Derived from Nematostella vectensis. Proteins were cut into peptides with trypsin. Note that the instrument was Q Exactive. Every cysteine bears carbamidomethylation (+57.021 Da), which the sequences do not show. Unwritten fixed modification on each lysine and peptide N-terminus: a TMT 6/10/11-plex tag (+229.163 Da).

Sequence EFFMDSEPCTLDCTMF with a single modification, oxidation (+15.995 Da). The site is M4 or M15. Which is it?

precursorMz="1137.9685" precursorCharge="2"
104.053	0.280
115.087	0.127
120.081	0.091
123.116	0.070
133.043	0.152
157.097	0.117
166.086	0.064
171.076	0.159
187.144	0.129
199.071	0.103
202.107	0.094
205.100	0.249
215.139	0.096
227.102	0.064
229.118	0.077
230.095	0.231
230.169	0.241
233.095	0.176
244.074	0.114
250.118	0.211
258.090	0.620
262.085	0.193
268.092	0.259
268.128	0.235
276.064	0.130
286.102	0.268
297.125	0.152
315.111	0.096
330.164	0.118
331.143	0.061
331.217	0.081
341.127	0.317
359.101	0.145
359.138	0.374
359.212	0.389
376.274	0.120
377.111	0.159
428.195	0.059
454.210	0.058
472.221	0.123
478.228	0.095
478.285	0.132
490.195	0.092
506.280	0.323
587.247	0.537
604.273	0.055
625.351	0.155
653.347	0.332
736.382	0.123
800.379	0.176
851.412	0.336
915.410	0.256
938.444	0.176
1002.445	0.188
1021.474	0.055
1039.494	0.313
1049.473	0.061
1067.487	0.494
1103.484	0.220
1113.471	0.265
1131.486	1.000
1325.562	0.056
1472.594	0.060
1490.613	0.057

Result: site M4, EFFM(+15.99)DSEPCTLDCTMF. The site that agrees with b5 at 915.410, b6 at 1002.445 and b7 at 1131.486 is M4 and not M15.

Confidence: 99%
Peak annotations: Imm-M at 104.053, Imm-F at 120.081, Imm-C(cam) at 133.043, y1 at 166.086, tag ion at 230.169, y2 at 297.125, TLD internal at 330.164, a1 at 331.217, PCT-18 internal at 341.127, DCT-18 internal at 359.101, PCT internal at 359.138, b1 at 359.212, DCT internal at 377.111, PCTL internal at 472.221, a2 at 478.285, CTLD internal at 490.195, b2 at 506.280, PCTLD internal at 587.247, a3 at 625.351, b3 at 653.347, b4-64 at 736.382, b4 at 800.379, b5-64 at 851.412, b5 at 915.410, b6-64 at 938.444, b6 at 1002.445, b7-64 at 1067.487, a7 at 1103.484, b7-18 at 1113.471, b7 at 1131.486